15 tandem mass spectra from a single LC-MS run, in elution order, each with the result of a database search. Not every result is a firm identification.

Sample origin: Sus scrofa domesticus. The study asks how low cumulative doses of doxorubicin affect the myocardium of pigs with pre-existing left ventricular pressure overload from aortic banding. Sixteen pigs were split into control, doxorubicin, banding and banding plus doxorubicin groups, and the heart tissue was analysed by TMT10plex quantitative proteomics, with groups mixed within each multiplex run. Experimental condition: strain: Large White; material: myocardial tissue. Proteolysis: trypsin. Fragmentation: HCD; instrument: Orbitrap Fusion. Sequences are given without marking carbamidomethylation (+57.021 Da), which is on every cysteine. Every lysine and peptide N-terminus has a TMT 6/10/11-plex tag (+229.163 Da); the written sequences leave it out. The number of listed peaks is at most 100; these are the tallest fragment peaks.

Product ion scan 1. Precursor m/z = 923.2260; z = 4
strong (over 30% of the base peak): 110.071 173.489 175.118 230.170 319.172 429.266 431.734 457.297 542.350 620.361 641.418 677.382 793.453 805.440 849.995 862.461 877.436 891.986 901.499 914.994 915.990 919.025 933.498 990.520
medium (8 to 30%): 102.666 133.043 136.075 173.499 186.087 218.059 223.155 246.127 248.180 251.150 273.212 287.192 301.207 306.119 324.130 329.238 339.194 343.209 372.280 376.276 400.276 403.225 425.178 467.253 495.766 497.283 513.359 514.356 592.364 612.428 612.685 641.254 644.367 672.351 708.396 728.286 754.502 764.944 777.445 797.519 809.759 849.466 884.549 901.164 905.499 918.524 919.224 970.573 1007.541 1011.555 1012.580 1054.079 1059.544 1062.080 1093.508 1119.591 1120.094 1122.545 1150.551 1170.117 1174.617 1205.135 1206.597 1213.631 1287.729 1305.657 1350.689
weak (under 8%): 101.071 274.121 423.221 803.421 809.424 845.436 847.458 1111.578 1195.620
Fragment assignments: {"175.118": "y1", "343.209": "y3", "797.519": "y5", "884.549": "y6", "1287.729": "y9", "644.367": "y9^2", "708.396": "y10^2", "764.944": "y11^2", "793.453": "y12^2", "849.995": "y13^2", "918.524": "y14^2", "612.685": "y14^3", "1011.555": "y16^2", "1062.080": "y17^2", "1119.591": "y18^2", "1170.117": "y19^2", "1213.631": "y20^2", "809.424": "y20^3", "287.192": "b1", "400.276": "b2", "457.297": "b3", "620.361": "b4", "677.382": "b5", "805.440": "b6", "862.461": "b7", "933.498": "b8", "990.520": "b9", "1150.551": "b10", "845.436": "b7-NH3", "372.280": "a2", "592.364": "a4", "777.445": "a6", "905.499": "a8", "186.087": "internal GAG", "306.119": "internal GEH-H2O", "324.130": "internal GEH", "425.178": "internal TGEH", "542.350": "internal SPK", "101.071": "immonium Q", "110.071": "immonium H", "133.043": "immonium C(cam)", "136.075": "immonium Y", "230.170": "intact tag", "809.759": "y20^3 M+1", "919.025": "y14^2 M+1", "1120.094": "y18^2 M+1"}
Top candidate: GIGYGQGAGCLSTDTGEHLGLQFQQSPKPAR as its M+1 isotope
Estimated probability: 99%
Alternative assignments: none close
Theoretical neutral mass: 3687.8833 Da
Observed mass: 3688.875 Da (M+1 peak)

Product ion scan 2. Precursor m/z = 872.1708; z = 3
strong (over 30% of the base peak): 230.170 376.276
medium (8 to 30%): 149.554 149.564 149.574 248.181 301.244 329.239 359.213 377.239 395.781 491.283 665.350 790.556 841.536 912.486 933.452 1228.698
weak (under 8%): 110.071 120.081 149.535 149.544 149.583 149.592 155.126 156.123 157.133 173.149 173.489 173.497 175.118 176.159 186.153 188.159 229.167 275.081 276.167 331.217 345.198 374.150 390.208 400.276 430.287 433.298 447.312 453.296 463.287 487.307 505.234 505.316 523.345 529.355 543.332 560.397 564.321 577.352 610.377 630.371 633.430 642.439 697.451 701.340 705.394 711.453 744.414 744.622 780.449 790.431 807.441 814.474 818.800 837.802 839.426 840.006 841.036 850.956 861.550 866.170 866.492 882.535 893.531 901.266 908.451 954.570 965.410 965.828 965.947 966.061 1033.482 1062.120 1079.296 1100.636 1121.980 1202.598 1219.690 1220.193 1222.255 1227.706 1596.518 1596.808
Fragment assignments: {"376.276": "y1", "790.556": "y3", "395.781": "y3^2", "453.296": "y4^2", "841.036": "y9^2", "1062.120": "y13^2", "377.239": "b1", "491.283": "b2", "933.452": "b6", "912.486": "b12^2", "463.287": "a2", "866.170": "prec-NH3^3", "120.081": "immonium F", "230.170": "intact tag", "841.536": "y9^2 M+1"}
Top candidate: FNPETDFLTGKDGKK as its M+1 isotope
Estimated probability: 55%
Alternative assignments: something unlisted (45%)
Observed mass: 2613.491 Da (M+1 peak)

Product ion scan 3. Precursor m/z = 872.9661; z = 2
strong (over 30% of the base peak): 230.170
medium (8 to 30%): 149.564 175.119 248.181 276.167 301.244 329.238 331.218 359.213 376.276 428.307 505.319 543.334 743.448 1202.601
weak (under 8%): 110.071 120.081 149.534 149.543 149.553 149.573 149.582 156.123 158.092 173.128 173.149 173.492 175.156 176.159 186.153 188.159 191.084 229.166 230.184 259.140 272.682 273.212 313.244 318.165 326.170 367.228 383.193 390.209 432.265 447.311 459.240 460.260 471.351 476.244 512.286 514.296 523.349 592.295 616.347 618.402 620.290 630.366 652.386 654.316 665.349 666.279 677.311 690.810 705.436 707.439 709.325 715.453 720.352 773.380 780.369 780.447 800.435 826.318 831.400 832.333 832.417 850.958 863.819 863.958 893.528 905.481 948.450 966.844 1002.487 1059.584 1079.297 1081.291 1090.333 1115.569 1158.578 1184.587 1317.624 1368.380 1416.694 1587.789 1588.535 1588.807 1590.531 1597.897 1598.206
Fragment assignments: {"175.119": "y1", "276.167": "y2", "476.244": "y4", "773.380": "y7", "1002.487": "y9", "1115.569": "y10", "1202.601": "y11", "1317.624": "y12", "1416.694": "y13", "329.238": "b1", "428.307": "b2", "543.334": "b3", "630.366": "b4", "743.448": "b5", "1059.584": "b8", "158.092": "y1-NH3", "259.140": "y2-NH3", "1184.587": "y11-H2O", "301.244": "a1", "715.453": "a5", "863.958": "prec-H2O^2", "230.170": "intact tag"}
Top candidate: VVDSLQTSLD[Dehydrated]AETR
Estimated probability: 85%
Alternative assignments: something unlisted (15%)
Theoretical neutral mass: 1743.9206 Da
Error: -1.7 ppm
Observed mass: 1743.918 Da

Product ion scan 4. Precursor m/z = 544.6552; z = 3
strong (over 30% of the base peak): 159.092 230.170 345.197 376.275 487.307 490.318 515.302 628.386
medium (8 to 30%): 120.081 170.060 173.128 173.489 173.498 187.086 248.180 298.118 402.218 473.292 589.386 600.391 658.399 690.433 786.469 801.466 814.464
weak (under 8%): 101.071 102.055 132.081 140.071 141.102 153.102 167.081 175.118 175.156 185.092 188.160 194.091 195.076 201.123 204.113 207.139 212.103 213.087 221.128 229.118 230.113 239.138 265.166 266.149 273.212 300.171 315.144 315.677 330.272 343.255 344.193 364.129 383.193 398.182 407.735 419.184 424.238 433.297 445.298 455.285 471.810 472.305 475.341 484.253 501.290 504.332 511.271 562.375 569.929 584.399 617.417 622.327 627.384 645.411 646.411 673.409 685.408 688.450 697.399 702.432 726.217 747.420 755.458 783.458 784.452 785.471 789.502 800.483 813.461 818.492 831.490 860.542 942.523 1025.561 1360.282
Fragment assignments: {"376.275": "y1", "490.318": "y2", "589.386": "y3", "690.433": "y4", "818.492": "y5", "345.197": "b1", "402.218": "b2", "515.302": "b3", "628.386": "b4", "814.464": "b5", "942.523": "b6", "472.305": "y2-H2O", "473.292": "y2-NH3", "673.409": "y4-NH3", "800.483": "y5-H2O", "801.466": "y5-NH3", "1025.561": "b7-H2O", "487.307": "a3", "600.391": "a4", "786.469": "a5", "173.128": "internal TV-CO", "201.123": "internal TV", "212.103": "internal QT-H2O", "230.113": "internal QT", "300.171": "internal LW", "315.144": "internal WQ", "101.071": "immonium Q", "159.092": "immonium W", "230.170": "intact tag"}
Top candidate: N[Deamidated]GILWQTVNK
Estimated probability: 99%
Alternative assignments: none close
Theoretical neutral mass: 1630.9448 Da
Error: -0.7 ppm
Observed mass: 1630.944 Da

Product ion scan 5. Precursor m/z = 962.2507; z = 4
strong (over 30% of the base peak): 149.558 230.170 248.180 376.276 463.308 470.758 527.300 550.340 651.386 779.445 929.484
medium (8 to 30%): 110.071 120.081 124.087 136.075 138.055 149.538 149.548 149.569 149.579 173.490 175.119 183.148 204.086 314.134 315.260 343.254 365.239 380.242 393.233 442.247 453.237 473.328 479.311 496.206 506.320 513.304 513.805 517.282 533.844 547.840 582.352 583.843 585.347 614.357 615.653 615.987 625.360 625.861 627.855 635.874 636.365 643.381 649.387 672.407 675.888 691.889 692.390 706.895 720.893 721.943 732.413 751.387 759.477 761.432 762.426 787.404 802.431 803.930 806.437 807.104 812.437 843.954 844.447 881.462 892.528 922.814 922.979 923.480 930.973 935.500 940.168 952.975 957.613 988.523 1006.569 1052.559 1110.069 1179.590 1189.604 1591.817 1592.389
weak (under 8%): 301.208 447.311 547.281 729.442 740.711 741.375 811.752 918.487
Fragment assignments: {"376.276": "y1", "463.308": "y2", "550.340": "y3", "651.386": "y4", "779.445": "y5", "892.528": "y6", "1006.569": "y7", "759.477": "b3", "380.242": "b3^2", "957.613": "b5", "479.311": "b5^2", "547.840": "b6^2", "627.855": "b7^2", "720.893": "b8^2", "802.431": "b9^2", "881.462": "b11^2", "988.523": "b13^2", "1052.559": "b14^2", "1110.069": "b15^2", "761.432": "y5-H2O", "762.426": "y5-NH3", "922.979": "b12-H2O^2", "110.071": "immonium H", "120.081": "immonium F", "136.075": "immonium Y", "230.170": "intact tag", "923.480": "b12-H2O^2 M+1"}
Top candidate: KGDVVHCWYTGTLQDGTVFDTNIQTSSK as its M+1 isotope
Estimated probability: 99%
Alternative assignments: none close
Theoretical neutral mass: 3843.9710 Da
Observed mass: 3844.974 Da (M+1 peak)

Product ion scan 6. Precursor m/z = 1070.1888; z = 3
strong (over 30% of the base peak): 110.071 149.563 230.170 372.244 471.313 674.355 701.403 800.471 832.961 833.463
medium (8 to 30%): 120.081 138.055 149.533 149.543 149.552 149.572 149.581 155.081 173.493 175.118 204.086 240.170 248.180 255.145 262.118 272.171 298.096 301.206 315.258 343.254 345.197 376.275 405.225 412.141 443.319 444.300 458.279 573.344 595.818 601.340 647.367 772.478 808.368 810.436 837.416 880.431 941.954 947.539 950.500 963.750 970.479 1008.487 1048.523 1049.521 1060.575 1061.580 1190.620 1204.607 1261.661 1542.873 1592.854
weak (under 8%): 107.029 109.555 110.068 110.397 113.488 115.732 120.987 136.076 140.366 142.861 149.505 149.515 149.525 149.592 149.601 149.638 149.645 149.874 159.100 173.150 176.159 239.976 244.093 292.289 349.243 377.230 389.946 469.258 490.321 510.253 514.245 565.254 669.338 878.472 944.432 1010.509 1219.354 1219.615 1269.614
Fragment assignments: {"175.118": "y1", "272.171": "y2", "669.338": "y5", "944.432": "y8", "343.254": "b1", "444.300": "b2", "573.344": "b3", "701.403": "b4", "800.471": "b5", "947.539": "b6", "1061.580": "b7", "1190.620": "b8", "1261.661": "b9", "970.479": "b15^2", "255.145": "y2-NH3", "880.431": "y8-CH4SO", "1008.487": "y9-CH4SO", "1204.607": "y11-CH4SO", "315.258": "a1", "772.478": "a5", "1048.523": "prec-CH4SO^3", "405.225": "internal PGIH", "412.141": "internal HCN", "565.254": "internal PGIHC", "110.071": "immonium H", "120.081": "immonium F", "136.076": "immonium Y", "230.170": "intact tag"}
Top candidate: LTEQVFNEAPGIHCNPVQGAM[Oxidation]YSFPR as its M+1 isotope
Estimated probability: 95%
Alternative assignments: none close
Theoretical neutral mass: 3206.5480 Da
Observed mass: 3207.545 Da (M+1 peak)

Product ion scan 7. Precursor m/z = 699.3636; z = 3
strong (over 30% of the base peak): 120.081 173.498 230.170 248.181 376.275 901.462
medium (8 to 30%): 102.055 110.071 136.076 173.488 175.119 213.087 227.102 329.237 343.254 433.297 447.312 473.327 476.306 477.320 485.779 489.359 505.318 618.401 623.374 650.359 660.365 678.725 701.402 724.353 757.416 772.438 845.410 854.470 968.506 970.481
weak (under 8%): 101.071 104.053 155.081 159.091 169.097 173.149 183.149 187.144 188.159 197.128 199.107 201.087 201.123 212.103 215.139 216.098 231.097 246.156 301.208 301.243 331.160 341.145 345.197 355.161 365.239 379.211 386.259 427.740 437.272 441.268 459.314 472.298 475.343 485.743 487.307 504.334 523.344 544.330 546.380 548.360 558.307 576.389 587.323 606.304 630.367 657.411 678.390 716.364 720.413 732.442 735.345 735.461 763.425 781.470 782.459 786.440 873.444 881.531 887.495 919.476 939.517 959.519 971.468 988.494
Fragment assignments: {"175.119": "y1", "660.365": "y6", "757.416": "y7", "379.211": "y7^2", "854.470": "y8", "427.740": "y8^2", "968.506": "y9", "329.237": "b1", "476.306": "b2", "623.374": "b3", "786.440": "b4", "901.462": "b5", "301.243": "a1", "341.145": "internal PEN", "102.055": "immonium E", "120.081": "immonium F", "136.076": "immonium Y", "230.170": "intact tag"}
Top candidate: VFFYDPENPPGSEVLR as its M+1 isotope
Estimated probability: 99%
Alternative assignments: none close
Theoretical neutral mass: 2094.0625 Da
Observed mass: 2095.069 Da (M+1 peak)

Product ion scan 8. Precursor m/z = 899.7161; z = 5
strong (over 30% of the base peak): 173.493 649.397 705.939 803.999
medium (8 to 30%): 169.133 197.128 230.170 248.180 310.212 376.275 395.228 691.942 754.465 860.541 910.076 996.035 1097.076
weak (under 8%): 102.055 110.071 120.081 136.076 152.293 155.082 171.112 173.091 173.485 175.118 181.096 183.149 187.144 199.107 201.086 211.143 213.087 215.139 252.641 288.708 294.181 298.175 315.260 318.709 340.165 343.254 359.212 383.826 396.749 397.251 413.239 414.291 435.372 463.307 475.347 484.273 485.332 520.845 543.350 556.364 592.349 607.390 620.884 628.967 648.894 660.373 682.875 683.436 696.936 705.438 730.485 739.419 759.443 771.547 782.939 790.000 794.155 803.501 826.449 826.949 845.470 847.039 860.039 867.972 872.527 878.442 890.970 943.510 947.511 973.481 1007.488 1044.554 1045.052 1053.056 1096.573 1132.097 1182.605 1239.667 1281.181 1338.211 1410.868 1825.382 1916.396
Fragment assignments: {"376.275": "y1", "463.307": "y2", "592.349": "y3", "878.442": "y6", "1007.488": "y7", "682.875": "y8^2", "739.419": "y9^2", "782.939": "y10^2", "826.449": "y11^2", "890.970": "y12^2", "947.511": "y13^2", "996.035": "y14^2", "1053.056": "y15^2", "1096.573": "y16^2", "1132.097": "y17^2", "1338.211": "y21^2", "343.254": "b1", "414.291": "b2", "771.547": "b3", "485.332": "b5^2", "520.845": "b6^2", "556.364": "b7^2", "620.884": "b8^2", "649.397": "b9^2", "1410.868": "b10", "705.939": "b10^2", "754.465": "b11^2", "803.999": "b12^2", "860.541": "b13^2", "910.076": "b14^2", "1044.554": "y15-NH3^2", "1281.181": "y20-NH3^2", "696.936": "b10-H2O^2", "315.260": "a1", "155.082": "internal TA-H2O", "169.133": "internal PV-CO", "171.112": "internal GL", "173.091": "internal TA", "181.096": "internal PT-H2O", "183.149": "internal LP-CO", "187.144": "internal TL-CO", "197.128": "internal PV", "199.107": "internal PT", "201.086": "internal AE", "211.143": "internal LP", "215.139": "internal TL", "298.175": "internal VPT", "310.212": "internal LPV", "413.239": "internal PTLT", "484.273": "internal PTLTA", "102.055": "immonium E", "230.170": "intact tag", "826.949": "y11^2 M+1", "1045.052": "y15-NH3^2 M+1", "1097.076": "y16^2 M+1"}
Top candidate: IAKPTAAEGLPVLVPTLTASNPLESSLKEGNDESK as its M+1 isotope
Estimated probability: 99%
Alternative assignments: none close
Theoretical neutral mass: 4492.5452 Da
Observed mass: 4493.544 Da (M+1 peak)

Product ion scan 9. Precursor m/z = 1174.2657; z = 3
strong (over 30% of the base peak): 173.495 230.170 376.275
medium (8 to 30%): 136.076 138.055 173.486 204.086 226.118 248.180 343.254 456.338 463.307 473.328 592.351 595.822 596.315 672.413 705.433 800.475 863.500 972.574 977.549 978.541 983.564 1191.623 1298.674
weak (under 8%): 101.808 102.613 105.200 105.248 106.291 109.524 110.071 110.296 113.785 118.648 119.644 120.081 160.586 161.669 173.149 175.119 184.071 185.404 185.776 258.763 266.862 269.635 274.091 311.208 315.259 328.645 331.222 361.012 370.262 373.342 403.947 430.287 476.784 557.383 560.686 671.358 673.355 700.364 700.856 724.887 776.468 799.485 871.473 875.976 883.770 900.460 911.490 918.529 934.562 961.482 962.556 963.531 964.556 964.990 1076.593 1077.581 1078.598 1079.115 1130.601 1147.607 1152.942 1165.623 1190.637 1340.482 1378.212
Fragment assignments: {"376.275": "y1", "463.307": "y2", "592.351": "y3", "705.433": "y4", "776.468": "y5", "863.500": "y6", "977.549": "y7", "1298.674": "y10", "343.254": "b1", "456.338": "b2", "557.383": "b3", "672.413": "b4", "800.475": "b5", "963.531": "b6", "1077.581": "b7", "1191.623": "b8", "315.259": "a1", "226.118": "internal PAG", "120.081": "immonium F", "136.076": "immonium Y", "230.170": "intact tag"}
Top candidate: IITN[Deamidated]QYNNPAGLYSSENISSFNSALESK
Estimated probability: 80%
Alternative assignments: IITNQYNN[Deamidated]PAGLYSSENISSFNSALESK (10%)
Positional isomers that this scan does not fully resolve.
Observed mass: 3519.775 Da

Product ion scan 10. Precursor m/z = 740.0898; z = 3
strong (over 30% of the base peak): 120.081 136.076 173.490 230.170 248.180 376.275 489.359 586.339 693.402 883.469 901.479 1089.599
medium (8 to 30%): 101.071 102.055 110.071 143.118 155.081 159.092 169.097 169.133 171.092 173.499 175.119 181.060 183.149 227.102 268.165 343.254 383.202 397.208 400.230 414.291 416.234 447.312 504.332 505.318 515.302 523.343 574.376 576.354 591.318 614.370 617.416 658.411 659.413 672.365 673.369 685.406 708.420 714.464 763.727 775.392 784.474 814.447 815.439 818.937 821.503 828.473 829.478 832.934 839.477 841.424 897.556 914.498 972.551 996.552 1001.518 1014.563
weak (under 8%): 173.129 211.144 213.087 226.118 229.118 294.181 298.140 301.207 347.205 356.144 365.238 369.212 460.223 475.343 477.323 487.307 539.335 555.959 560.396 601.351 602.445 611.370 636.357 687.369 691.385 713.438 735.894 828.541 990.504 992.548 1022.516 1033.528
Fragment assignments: {"175.119": "y1", "400.230": "y3", "693.402": "y6", "347.205": "y6^2", "992.548": "y9", "1089.599": "y10", "301.207": "b1", "416.234": "b2", "515.302": "b3", "586.339": "b4", "685.406": "b5", "814.447": "b6", "901.479": "b7", "1014.563": "b8", "383.202": "y3-NH3", "883.469": "b7-H2O", "996.552": "b8-H2O", "487.307": "a3", "268.165": "internal IPG", "294.181": "internal PPV", "397.208": "internal PGLE", "101.071": "immonium Q", "102.055": "immonium E", "230.170": "intact tag"}
Top candidate: ADVAVESLIPGLEPPVPQR as its M+2 isotope
Estimated probability: 99%
Alternative assignments: none close
Theoretical neutral mass: 2215.2415 Da
Observed mass: 2217.248 Da (M+2 peak)

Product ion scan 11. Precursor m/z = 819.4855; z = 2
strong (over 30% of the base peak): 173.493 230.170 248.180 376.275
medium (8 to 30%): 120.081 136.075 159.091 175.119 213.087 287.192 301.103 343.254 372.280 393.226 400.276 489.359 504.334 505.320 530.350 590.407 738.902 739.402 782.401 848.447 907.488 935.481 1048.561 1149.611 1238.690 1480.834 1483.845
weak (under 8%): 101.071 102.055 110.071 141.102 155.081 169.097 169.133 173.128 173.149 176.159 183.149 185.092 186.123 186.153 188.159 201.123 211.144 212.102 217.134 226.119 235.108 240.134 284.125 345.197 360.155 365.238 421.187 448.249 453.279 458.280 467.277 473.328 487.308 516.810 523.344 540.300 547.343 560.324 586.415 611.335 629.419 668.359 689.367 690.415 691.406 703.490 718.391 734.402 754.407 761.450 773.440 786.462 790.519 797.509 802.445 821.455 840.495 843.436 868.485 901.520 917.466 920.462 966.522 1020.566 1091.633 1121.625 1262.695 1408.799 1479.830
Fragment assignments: {"376.275": "y1", "489.359": "y2", "590.407": "y3", "703.490": "y4", "790.519": "y5", "1091.633": "y8", "1238.690": "y9", "287.192": "b1", "400.276": "b2", "547.343": "b3", "848.447": "b6", "935.481": "b7", "1048.561": "b8", "1149.611": "b9", "1262.695": "b10", "611.335": "y9-NH3^2", "917.466": "b7-H2O", "372.280": "a2", "907.488": "a7", "1020.566": "a8", "120.081": "immonium F", "230.170": "intact tag"}
Top candidate: GIFN[Ammonia-loss]GFSITLK
Estimated probability: 70%
Alternative assignments: something unlisted (30%)
Observed mass: 1636.956 Da

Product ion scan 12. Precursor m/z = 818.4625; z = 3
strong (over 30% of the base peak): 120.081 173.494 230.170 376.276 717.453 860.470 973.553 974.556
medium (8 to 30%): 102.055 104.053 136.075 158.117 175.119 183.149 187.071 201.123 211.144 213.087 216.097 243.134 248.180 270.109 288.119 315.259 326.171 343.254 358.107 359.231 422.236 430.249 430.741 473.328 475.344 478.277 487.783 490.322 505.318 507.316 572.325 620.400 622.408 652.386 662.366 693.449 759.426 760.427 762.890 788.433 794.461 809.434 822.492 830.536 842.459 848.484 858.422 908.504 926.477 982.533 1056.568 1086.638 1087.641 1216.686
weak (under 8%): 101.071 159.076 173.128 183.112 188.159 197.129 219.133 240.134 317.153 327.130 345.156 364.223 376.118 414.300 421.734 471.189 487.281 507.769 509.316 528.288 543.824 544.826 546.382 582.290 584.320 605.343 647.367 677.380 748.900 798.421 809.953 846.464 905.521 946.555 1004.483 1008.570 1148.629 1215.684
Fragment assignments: {"376.276": "y1", "507.316": "y2", "620.400": "y3", "717.453": "y4", "359.231": "y4^2", "830.536": "y5", "982.533": "y16^2", "343.254": "b1", "490.322": "b2", "759.426": "b5", "860.470": "b6", "973.553": "b7", "1086.638": "b8", "1215.684": "b9", "842.459": "b6-H2O", "315.259": "a1", "270.109": "internal PGD", "288.119": "internal ETG", "102.055": "immonium E", "104.053": "immonium M", "120.081": "immonium F", "230.170": "intact tag", "974.556": "b7 M+1", "1087.641": "b8 M+1"}
Top candidate: IFPGDTILETGEVIPLMK plus a sodium ion in place of a proton (+21.982 Da), site not determined
Estimated probability: 90%
Alternative assignments: none close
Observed mass: 2452.366 Da

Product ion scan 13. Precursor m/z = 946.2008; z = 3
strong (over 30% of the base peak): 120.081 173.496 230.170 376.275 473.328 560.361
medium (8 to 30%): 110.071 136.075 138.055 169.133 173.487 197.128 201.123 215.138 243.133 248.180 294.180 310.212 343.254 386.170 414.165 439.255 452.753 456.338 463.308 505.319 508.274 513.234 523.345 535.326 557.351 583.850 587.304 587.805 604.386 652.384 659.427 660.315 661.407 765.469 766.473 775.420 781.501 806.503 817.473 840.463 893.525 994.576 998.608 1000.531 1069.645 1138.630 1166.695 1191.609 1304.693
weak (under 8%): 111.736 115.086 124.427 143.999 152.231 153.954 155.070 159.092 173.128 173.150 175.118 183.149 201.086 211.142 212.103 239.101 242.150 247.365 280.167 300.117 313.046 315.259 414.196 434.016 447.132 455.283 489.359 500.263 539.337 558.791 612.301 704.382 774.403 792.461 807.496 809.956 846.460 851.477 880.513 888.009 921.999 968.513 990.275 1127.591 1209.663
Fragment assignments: {"376.275": "y1", "473.328": "y2", "560.361": "y3", "659.427": "y4", "806.503": "y5", "893.525": "y6", "994.576": "y7", "343.254": "b1", "557.351": "b3", "704.382": "b4", "817.473": "b5", "1191.609": "b9", "1304.693": "b10", "539.337": "b3-H2O", "315.259": "a1", "310.212": "internal LPV", "439.255": "internal PVIE", "120.081": "immonium F", "230.170": "intact tag"}
Top candidate: LVDM[Oxidation]LSETGLPVIEVTSFVSPK as its M+1 isotope
Estimated probability: 99%
Alternative assignments: none close
Theoretical neutral mass: 2834.5757 Da
Observed mass: 2835.581 Da (M+1 peak)

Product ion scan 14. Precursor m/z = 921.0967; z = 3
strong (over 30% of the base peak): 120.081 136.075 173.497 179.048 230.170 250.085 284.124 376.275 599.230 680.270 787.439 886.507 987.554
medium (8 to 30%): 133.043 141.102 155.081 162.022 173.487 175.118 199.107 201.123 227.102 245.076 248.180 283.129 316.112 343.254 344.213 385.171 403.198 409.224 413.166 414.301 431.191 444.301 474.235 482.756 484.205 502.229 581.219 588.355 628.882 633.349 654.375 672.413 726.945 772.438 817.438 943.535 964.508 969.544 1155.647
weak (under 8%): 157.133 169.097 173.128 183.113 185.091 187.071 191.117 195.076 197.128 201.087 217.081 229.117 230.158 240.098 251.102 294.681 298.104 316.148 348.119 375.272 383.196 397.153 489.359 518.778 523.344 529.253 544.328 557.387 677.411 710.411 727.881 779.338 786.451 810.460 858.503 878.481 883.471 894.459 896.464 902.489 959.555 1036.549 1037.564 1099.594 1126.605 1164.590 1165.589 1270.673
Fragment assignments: {"179.048": "y1", "250.085": "y2", "397.153": "y3", "680.270": "y6", "779.338": "y7", "343.254": "b1", "444.301": "b2", "557.387": "b3", "672.413": "b4", "787.439": "b5", "886.507": "b6", "987.554": "b7", "1155.647": "b9", "1270.673": "b10", "969.544": "b7-H2O", "959.555": "a7", "284.124": "internal PAD", "298.104": "internal ADE-H2O", "316.112": "internal ADE", "316.148": "internal DVT", "385.171": "internal TPAD", "413.166": "internal PADE", "431.191": "internal PEGF", "484.205": "internal PADEA", "502.229": "internal PEGFA", "599.230": "internal PADEAD", "120.081": "immonium F", "133.043": "immonium C(cam)", "136.075": "immonium Y", "230.170": "intact tag"}
Top candidate: LTIDDVTPADEADYSFVPEGFAC
Estimated probability: 99%
Alternative assignments: none close
Theoretical neutral mass: 2760.2679 Da
Error: +0.1 ppm
Observed mass: 2760.268 Da

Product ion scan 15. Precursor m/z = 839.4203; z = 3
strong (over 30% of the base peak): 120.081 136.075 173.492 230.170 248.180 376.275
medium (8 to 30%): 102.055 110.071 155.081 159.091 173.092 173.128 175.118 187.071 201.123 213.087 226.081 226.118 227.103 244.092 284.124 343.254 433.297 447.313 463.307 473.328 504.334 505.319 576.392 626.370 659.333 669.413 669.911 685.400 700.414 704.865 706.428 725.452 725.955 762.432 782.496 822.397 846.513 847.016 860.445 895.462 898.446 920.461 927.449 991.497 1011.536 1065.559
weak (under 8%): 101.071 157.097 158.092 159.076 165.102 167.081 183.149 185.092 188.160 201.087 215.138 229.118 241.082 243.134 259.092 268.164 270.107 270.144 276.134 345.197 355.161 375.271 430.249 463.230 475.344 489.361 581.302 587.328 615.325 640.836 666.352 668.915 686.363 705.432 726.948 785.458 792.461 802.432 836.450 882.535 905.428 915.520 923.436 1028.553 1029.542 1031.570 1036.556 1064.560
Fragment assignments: {"175.118": "y1", "920.461": "y8", "991.497": "y9", "345.197": "b1", "659.333": "b4", "822.397": "b5", "923.436": "b6", "158.092": "y1-NH3", "905.428": "b6-H2O", "102.055": "immonium E", "136.075": "immonium Y", "159.091": "immonium W", "230.170": "intact tag"}
Top candidate: DAGWYTVSAVNEAGVITCNTR as its M+3 isotope
Estimated probability: 70%
Alternative assignments: something unlisted (30%)
Observed mass: 2515.239 Da (M+3 peak)